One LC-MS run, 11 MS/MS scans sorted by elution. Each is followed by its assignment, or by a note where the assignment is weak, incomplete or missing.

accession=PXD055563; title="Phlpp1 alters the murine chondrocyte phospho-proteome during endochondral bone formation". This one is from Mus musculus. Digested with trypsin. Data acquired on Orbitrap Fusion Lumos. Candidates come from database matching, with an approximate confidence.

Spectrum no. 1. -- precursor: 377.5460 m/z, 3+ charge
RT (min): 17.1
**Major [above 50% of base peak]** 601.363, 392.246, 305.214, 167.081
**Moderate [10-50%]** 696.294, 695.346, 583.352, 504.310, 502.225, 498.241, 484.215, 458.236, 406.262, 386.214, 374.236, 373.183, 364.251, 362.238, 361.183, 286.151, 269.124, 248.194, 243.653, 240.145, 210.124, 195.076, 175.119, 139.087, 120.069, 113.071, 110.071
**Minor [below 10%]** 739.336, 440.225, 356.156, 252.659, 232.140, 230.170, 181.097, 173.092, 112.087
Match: (tmtpro)-TQVHEGR
Estimated confidence: 0.90
Lower-ranked matches: none found
What each peak is:
- immonium H, 110.071
- immonium R-NH3, 112.087
- y1, 175.119
- y3++, 181.097
- y2, 232.140
- tag ion, 305.214
- y3, 361.183
- b1, 406.262
- y4, 498.241

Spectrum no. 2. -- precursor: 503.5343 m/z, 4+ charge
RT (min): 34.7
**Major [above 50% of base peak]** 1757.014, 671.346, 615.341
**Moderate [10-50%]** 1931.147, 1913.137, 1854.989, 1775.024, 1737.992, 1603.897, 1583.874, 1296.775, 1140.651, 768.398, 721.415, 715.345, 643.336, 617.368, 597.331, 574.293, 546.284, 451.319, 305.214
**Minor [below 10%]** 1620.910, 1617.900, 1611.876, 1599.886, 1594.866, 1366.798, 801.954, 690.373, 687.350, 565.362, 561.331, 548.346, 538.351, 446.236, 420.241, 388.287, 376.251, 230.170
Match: (tmtpro)-SRS(ph)PSK(tmtpro)DNK(tmtpro)
Estimated confidence: 0.85
Lower-ranked matches: none found
What each peak is:
- tag ion, 305.214
- y1, 451.319
- b2, 548.346
- y2, 565.362
- b3-H3PO4, 617.368
- a3, 687.350
- b3, 715.345
- y6, 1296.775

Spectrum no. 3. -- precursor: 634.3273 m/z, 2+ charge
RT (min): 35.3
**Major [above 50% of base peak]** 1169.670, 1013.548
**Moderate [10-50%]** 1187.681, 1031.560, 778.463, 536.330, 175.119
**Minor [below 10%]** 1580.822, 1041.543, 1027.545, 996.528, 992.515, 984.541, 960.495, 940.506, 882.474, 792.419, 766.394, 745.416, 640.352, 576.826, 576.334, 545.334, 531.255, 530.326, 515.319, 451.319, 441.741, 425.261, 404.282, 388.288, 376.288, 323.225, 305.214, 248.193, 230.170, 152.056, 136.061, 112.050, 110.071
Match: (tmtpro)-VGS(ph)SQHLR
Estimated confidence: 0.90
Lower-ranked matches: none found
What each peak is:
- immonium H, 110.071
- y1, 175.119
- tag ion, 305.214
- a1, 376.288
- b1, 404.282
- y3, 425.261
- b6-H3PO4++, 441.741
- b3-H3PO4, 530.326
- y5, 640.352
- b5-H3PO4, 745.416
- y7-H3PO4, 766.394
- b6-H3PO4, 882.474

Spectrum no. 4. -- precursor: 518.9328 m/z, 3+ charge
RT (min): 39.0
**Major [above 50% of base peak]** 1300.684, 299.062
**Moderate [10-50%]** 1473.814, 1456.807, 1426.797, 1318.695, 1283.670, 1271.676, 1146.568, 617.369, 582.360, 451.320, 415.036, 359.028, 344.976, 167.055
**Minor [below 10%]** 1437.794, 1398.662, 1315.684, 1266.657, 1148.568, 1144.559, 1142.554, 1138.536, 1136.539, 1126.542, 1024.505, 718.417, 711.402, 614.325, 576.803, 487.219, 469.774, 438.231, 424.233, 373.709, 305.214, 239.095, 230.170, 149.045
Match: (tmtpro)-RSS(ph)EEMK(tmtpro)
Estimated confidence: 0.45
Lower-ranked matches: (tmtpro)-RS(ph)SEEMK(tmtpro) (prob. 0.40)
Positional isomers that this scan does not fully resolve.
What each peak is, taking the likeliest candidate:
- tag ion, 305.214
- b4-H3PO4++, 373.709
- b5-H3PO4++, 438.231
- y1, 451.320
- b5++, 487.219
- y2, 582.360
- b3-H3PO4, 617.369
- y3, 711.402

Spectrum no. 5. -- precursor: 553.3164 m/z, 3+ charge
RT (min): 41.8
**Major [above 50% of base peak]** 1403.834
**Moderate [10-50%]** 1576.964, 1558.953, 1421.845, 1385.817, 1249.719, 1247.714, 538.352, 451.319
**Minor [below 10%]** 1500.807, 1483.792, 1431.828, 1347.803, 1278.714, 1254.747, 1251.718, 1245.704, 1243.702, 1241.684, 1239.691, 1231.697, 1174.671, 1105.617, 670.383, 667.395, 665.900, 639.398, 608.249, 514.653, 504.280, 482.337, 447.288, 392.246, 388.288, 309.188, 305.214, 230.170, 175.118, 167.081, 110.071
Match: (tmtpro)-SAGPLGPGQVAFPR
Estimated confidence: 0.60
Lower-ranked matches: (tmtpro)-SGDGK(tmtpro)TSVWI (prob. 0.05)
The fragments do not clearly separate these candidates.
What each peak is, taking the likeliest candidate:
- y1, 175.118
- tag ion, 305.214
- b1, 392.246
- b11, 1239.691

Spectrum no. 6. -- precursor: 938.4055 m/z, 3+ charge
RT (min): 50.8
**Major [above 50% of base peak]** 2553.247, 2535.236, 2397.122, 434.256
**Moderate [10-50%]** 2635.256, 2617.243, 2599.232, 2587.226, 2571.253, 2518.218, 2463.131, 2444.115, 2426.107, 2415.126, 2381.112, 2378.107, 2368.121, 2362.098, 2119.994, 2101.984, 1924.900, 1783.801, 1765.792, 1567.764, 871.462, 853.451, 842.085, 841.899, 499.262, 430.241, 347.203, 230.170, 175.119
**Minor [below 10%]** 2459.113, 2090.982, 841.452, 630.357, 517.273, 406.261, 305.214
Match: (tmtpro)-EPLT(ph)M(ox)HSDREDDTASIST(ph)ATR
Estimated confidence: 0.40
Lower-ranked matches: (tmtpro)-EPLTM(ox)HS(ph)DREDDTASIST(ph)ATR (prob. 0.15); (tmtpro)-EPLTM(ox)HSDREDDTAS(ph)IST(ph)ATR (prob. 0.15); (tmtpro)-EPLTM(ox)HSDREDDT(ph)ASIST(ph)ATR (prob. 0.10)
Positional isomers that this scan does not fully resolve.
What each peak is, taking the likeliest candidate:
- y1, 175.119
- tag ion, 305.214
- y3, 347.203
- a1, 406.261
- y4-H3PO4, 430.241
- b1, 434.256
- y5-H3PO4, 517.273
- y6-H3PO4, 630.357

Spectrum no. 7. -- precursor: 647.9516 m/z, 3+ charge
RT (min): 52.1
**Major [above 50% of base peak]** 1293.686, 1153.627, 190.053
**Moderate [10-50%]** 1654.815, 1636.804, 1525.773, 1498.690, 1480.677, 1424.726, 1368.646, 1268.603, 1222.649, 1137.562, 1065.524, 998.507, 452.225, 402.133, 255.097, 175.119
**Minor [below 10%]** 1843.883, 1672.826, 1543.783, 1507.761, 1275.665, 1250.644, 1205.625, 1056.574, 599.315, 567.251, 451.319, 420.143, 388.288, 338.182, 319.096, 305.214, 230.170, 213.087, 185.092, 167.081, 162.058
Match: (ac)-M(ox)ETMAS(ph)PGK(tmtpro)DNYR
Estimated confidence: 0.99
Lower-ranked matches: none found
What each peak is:
- a1, 162.058
- y1, 175.119
- b1, 190.053
- b2-CH4SO, 255.097
- tag ion, 305.214
- b2, 319.096
- y2, 338.182
- b3-H2O, 402.133
- b3, 420.143
- y3, 452.225
- y4, 567.251
- y6, 1056.574
- y7, 1153.627
- y8-H3PO4, 1222.649
- y9-H3PO4, 1293.686
- y10-H3PO4, 1424.726
- y11-H3PO4, 1525.773
- y12-H3PO4, 1654.815

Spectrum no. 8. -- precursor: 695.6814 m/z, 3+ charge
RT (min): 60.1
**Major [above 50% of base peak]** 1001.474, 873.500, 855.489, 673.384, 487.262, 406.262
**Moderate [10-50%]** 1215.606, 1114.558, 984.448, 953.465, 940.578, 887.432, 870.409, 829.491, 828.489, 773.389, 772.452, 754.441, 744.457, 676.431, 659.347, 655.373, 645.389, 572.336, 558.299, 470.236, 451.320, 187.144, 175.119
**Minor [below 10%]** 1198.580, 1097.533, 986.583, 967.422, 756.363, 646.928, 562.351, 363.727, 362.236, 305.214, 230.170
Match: (tmtpro)-TPS(ph)TVTLNNNTAPTNR
Estimated confidence: 0.85
Lower-ranked matches: (tmtpro)-TPST(ph)VTLNNNTAPTNR (prob. 0.15)
Positional isomers that this scan does not fully resolve.
What each peak is, taking the likeliest candidate:
- y1, 175.119
- tag ion, 305.214
- b1, 406.262
- y4-NH3, 470.236
- y4, 487.262
- y5, 558.299
- b3-H3PO4, 572.336
- y6, 659.347
- b4-H3PO4, 673.384
- y7-NH3, 756.363
- b5-H3PO4, 772.452
- y7, 773.389
- y8-NH3, 870.409
- b6-H3PO4, 873.500
- y8, 887.432
- b6-H2O, 953.465
- y9-NH3, 984.448
- b7-H3PO4, 986.583
- y9, 1001.474
- y10-NH3, 1097.533
- y10, 1114.558
- y11-NH3, 1198.580
- y11, 1215.606

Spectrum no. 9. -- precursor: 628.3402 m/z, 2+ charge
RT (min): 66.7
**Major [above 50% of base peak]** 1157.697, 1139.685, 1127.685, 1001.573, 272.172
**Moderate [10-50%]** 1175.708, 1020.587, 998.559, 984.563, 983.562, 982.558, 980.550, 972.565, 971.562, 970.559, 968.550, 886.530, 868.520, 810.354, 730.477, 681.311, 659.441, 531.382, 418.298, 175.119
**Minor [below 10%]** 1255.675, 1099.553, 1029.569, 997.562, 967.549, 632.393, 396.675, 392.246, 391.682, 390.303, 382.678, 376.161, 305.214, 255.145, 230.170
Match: (tmtpro)-LLQASS(ph)PR
Estimated confidence: 0.95
Lower-ranked matches: none found
What each peak is:
- y1, 175.119
- y2-NH3, 255.145
- y2, 272.172
- tag ion, 305.214
- a1, 390.303
- b1, 418.298
- b2, 531.382
- b3, 659.441
- b4, 730.477
- b6-H3PO4, 886.530
- parent, 1255.675

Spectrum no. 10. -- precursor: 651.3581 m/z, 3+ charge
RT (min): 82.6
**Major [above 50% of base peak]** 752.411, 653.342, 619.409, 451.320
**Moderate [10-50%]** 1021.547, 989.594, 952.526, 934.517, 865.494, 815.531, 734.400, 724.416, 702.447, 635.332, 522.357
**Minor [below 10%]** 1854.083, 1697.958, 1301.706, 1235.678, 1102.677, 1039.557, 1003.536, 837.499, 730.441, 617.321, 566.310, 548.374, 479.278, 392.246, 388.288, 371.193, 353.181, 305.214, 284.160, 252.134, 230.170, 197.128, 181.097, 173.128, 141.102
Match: (tmtpro)-SSSSVLSSLT(ph)PAK(tmtpro)
Estimated confidence: 0.99
Lower-ranked matches: none found
What each peak is:
- tag ion, 305.214
- b1, 392.246
- y1, 451.320
- b2, 479.278
- y2, 522.357
- b3, 566.310
- y3, 619.409
- b4-H2O, 635.332
- b4, 653.342
- y4-H3PO4, 702.447
- a5, 724.416
- b5-H2O, 734.400
- b5, 752.411
- y5-H3PO4, 815.531
- a6, 837.499
- b6, 865.494
- b7-H2O, 934.517
- b7, 952.526
- y7-H3PO4, 989.594
- b8-H2O, 1021.547
- b8, 1039.557
- y8-H3PO4, 1102.677
- b10-H3PO4, 1235.678

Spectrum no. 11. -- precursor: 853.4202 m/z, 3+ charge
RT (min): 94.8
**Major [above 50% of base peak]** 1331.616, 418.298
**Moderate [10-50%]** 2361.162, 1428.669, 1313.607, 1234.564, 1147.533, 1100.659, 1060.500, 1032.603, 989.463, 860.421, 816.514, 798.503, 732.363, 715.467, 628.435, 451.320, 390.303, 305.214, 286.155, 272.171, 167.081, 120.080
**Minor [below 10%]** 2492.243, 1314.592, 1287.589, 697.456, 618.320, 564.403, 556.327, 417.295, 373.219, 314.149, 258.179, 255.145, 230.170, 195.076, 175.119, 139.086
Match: (tmtpro)-IPISTFS(ph)PPSSAEQNSSATPR
Estimated confidence: 0.99
Lower-ranked matches: none found
What each peak is:
- immonium F, 120.080
- y1, 175.119
- y2-NH3, 255.145
- y2, 272.171
- tag ion, 305.214
- y3, 373.219
- a1, 390.303
- b1, 418.298
- y6, 618.320
- b3, 628.435
- b4-H2O, 697.456
- b4, 715.467
- y7, 732.363
- b5-H2O, 798.503
- b5, 816.514
- y8, 860.421
- y9, 989.463
- b7-H3PO4, 1032.603
- y10, 1060.500
- y11, 1147.533
- y12, 1234.564
- y13-H2O, 1313.607
- y13-NH3, 1314.592
- y13, 1331.616
- y14, 1428.669